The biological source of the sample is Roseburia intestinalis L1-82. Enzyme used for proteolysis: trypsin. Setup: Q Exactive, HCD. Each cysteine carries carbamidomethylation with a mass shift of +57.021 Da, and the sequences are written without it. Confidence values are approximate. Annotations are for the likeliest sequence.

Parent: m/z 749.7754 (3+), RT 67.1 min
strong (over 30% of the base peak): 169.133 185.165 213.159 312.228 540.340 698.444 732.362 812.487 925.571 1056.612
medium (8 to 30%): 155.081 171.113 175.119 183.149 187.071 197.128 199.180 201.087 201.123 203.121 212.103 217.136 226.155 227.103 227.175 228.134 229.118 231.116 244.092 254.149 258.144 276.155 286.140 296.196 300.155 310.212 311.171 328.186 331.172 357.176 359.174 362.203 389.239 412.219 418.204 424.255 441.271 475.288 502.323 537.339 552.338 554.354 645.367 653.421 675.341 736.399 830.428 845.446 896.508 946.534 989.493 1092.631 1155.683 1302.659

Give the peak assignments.
276.16 is y2 +EK, 389.24 is y3 +L, 502.32 is y4 +I, 698.44 is y6 +PV, 812.49 is y7 +N, 925.57 is y8 +I, 1056.61 is y9 +M, 1155.68 is y10 +V, 213.16 is b2 +IV, 312.23 is b3 +V, 540.34 is b5 +ID, 653.42 is b6 +I, 896.51 is b9 +GEG, 1092.63 is b11 +PV, 258.14 is y2-H2O, 185.17 is a2, 155.08 is int GP, 169.13 is int PV-CO, 171.11 is int IG, 187.07 is int GE, 197.13 is int PV, 199.18 is int IL-CO, 201.12 is int ID-CO, 203.12 is int VM-CO, 212.10 is int NP, 227.18 is int IL, 228.13 is int IN, 229.12 is int ID, 231.12 is int VM, 244.09 is int GEG, 254.15 is int GPV, 286.14 is int DIG, 296.20 is int PVV, 300.16 is int IGE, 310.21 is int PVI, 311.17 is int NPV, 328.19 is int VID, 357.18 is int IGEG, 359.17 is int MIN, 424.26 is int INPV, 441.27 is int VIDI, 552.34 is int PVILE

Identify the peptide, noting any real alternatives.
IVVIDIGEGPVVMINPVILEK (prob. 0.99)

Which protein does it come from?
Peptide deformylase (def, C7GGL1), residues 63 to 83 (shared; other genes: 1).

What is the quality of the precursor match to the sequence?
The m/z should be 749.7726 in theory, so the error is +3.7 ppm.